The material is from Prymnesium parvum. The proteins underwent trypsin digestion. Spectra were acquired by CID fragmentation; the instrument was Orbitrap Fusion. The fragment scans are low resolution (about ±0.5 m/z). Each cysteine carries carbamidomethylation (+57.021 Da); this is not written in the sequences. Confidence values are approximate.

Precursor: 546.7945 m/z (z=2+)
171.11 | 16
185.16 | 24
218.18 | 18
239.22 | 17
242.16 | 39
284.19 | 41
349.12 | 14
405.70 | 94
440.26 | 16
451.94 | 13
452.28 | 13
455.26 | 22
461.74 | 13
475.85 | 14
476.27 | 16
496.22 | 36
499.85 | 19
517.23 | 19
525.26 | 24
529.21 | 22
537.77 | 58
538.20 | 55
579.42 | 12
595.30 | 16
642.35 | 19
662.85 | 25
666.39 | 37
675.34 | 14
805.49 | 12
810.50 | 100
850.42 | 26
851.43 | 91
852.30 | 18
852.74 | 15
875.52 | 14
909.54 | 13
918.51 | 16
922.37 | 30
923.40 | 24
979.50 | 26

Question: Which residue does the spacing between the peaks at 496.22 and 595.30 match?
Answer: gap=99.08; residue=valine (V); residue mass=99.07

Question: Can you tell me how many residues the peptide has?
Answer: 11 residues long.

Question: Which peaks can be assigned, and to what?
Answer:
y2 +AK	218.18
y3 +M	349.12
y4 +F	496.22
y5 +V	595.30
y6 +A	666.39
y8 +GQ	851.43
y9 +A	922.37
y9++	461.74
y10 +G	979.50
b2 +IG	171.11
b3 +A	242.16
b9	875.52
b7-H2O	579.42
a10	918.51
parent-H2O++	537.77
y8 M+1	852.30

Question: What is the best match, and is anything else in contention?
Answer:
* IGAGQAVFMAK (prob. 0.99)

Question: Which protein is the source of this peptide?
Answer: (S)-ureidoglycine aminohydrolase cupin domain-containing protein (AB1Y20_003278, A0AB34JED3), residues 77 to 87.

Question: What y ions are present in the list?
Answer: y2, y3, y4, y5, y6, y8, y9 and y10.